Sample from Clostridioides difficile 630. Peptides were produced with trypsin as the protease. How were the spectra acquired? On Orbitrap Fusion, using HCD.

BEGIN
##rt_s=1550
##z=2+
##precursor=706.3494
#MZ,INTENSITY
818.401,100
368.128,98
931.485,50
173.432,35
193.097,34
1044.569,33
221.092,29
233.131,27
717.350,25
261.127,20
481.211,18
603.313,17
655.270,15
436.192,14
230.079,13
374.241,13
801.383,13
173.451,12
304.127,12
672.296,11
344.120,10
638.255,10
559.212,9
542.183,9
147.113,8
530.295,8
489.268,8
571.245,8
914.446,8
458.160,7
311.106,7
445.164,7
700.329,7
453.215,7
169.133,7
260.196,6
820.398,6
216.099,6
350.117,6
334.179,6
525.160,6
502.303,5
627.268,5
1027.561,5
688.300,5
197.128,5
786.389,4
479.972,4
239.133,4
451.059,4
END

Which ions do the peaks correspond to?
y1 at 147.113 | a2 at 193.097 | int. TN at 216.099 | b2 at 221.092 | int. ND at 230.079 | int. M[Oxidation]L-CO at 233.131 | y2 at 260.196 | int. M[Oxidation]L at 261.127 | b3-CH4SO at 304.127 | int. YM[Oxidation] at 311.106 | int. NND at 344.120 | b3-H2O at 350.117 | b3 at 368.128 | y3 at 374.241 | a4 at 453.215 | int. NNDN at 458.160 | b4 at 481.211 | y4 at 489.268 | b5-CH4SO at 530.295 | y5 at 603.313 | y6-NH3 at 700.329 | y6 at 717.350 | y7 at 818.401 | y8 at 931.485 | y9 at 1044.569

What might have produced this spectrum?
GYM[Oxidation]LITNNDNIK [0.99]

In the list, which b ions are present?
b2, b3 and b4.

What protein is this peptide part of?
ABC-type transport system,alkanesulfonates-family extracellular solute-binding protein (ssuA, Q18C04), residues 132 to 143.